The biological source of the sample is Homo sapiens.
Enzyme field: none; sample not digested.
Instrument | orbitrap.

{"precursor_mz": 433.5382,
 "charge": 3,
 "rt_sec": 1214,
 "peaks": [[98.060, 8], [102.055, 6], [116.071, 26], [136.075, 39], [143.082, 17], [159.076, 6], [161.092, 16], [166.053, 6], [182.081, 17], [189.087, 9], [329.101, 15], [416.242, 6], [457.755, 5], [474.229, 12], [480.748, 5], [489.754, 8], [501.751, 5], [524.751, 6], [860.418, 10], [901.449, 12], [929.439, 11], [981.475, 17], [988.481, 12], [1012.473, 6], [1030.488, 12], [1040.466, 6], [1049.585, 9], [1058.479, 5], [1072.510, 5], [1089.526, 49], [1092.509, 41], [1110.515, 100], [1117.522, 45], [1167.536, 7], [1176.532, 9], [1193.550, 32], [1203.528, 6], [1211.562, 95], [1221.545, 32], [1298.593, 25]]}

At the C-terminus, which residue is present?
Tyrosine, Y.

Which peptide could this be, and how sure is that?
STERETRQEY
Assignment confidence: 0.99

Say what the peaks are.
182.08 is y1, 981.48 is y7, 1110.52 is y8, 1211.56 is y9, 189.09 is b2, 474.23 is b4, 860.42 is b7, 988.48 is b8, 1117.52 is b9, 1092.51 is y8-H2O, 1193.55 is y9-H2O, 161.09 is a2, 1089.53 is a9, 1298.59 is precursor, 102.06 is imm E, 136.08 is imm Y

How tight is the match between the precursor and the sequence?
m/z calculated: 433.5372. Resulting error: +2.2 ppm.